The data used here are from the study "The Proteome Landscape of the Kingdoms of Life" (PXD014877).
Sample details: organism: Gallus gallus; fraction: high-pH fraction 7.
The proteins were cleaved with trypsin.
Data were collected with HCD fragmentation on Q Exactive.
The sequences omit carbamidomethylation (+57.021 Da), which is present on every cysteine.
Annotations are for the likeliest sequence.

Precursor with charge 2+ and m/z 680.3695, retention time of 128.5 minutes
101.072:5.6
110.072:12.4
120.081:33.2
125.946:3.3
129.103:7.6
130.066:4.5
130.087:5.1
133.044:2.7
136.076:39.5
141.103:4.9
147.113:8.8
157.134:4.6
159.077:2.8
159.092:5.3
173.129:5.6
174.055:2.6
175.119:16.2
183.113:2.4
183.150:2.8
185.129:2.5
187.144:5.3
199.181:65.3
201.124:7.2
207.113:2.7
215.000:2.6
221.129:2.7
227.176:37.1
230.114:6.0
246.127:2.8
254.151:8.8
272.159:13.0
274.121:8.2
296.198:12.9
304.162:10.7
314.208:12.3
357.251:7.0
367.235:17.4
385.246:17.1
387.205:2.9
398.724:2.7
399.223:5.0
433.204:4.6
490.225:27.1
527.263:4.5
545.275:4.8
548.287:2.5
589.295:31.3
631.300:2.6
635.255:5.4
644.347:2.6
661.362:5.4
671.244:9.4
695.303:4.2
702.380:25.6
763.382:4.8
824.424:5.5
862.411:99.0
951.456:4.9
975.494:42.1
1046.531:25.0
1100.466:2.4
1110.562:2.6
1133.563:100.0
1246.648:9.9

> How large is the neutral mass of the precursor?
1358.724 Da; that is (m/z − 1.00728) times 2.

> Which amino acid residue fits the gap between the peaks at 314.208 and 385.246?
The interval measures 71.038 and matches alanine (A), residue mass 71.037.

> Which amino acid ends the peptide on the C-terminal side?
That is arginine (R).

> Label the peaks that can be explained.
y1+: 175.12
y2+: 304.16
y3+: 433.20
y4+: 490.23
y5+: 589.30
y6+: 702.38
y7+: 862.41
y8+: 975.49
y9+: 1046.53
y10+: 1133.56
y11+: 1246.65
b2+: 227.18
b3+: 314.21
b4+: 385.25
b3-H2O+: 296.20
b4-H2O+: 367.24
a2+: 199.18
a4+: 357.25
internal AI-CO: 157.13
internal SA: 159.08
internal LS-CO: 173.13
internal LS-H2O: 183.11
internal AI: 185.13
internal LS: 201.12
internal IC-CO: 246.13
internal LSA-H2O: 254.15
internal LSA: 272.16
internal IC: 274.12
internal ICI: 387.21
internal IVGE: 399.22
immonium C(cam): 133.04

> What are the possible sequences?
ILSAICIVGEER
Match probability: 99%

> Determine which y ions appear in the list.
y1, y2, y3, y4, y5, y6, y7, y8, y9, y10 and y11.

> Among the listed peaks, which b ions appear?
b2, b3 and b4.

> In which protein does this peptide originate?
Diaphanous related formin 2 (DIAPH2, A0A8V0Z4F8, Gallus gallus), residues 274 to 285; the same sequence is also encoded elsewhere (other genes: 1).

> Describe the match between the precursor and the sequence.
The expected m/z is 680.3687, making the error +1.2 ppm.